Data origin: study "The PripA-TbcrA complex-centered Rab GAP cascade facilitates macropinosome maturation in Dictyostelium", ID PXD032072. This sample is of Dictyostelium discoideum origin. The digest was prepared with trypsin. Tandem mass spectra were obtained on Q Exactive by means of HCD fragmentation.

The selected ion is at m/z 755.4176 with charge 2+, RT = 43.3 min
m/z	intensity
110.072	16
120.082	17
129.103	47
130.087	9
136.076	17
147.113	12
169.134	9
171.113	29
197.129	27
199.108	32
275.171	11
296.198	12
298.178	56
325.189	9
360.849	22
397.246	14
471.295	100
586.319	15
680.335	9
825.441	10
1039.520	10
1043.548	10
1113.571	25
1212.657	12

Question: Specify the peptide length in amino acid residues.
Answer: It has 14 residues.

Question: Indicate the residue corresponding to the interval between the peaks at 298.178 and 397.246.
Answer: The gap is 99.068, which matches valine (V), residue mass 99.068.

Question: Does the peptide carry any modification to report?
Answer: No reportable modification.

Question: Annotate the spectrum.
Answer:
147.113,y1 +K
275.171,y2 +Q
471.295,y4 +PV
586.319,y5 +D
1113.571,y10
1212.657,y11 +V
199.108,b2 +TP
298.178,b3 +V
397.246,b4 +V
825.441,b8
1039.520,b10 +VD
129.103,y1-H2O
130.087,y1-NH3
171.113,a2
169.134,int. PV-CO
197.129,int. PV
296.198,int. PVV
325.189,int. PVQ

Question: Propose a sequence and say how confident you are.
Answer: TPVVAEEVVDPVQK - 99%

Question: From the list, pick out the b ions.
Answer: b2, b3, b4, b8 and b10.

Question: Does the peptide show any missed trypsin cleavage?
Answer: The peptide contains none.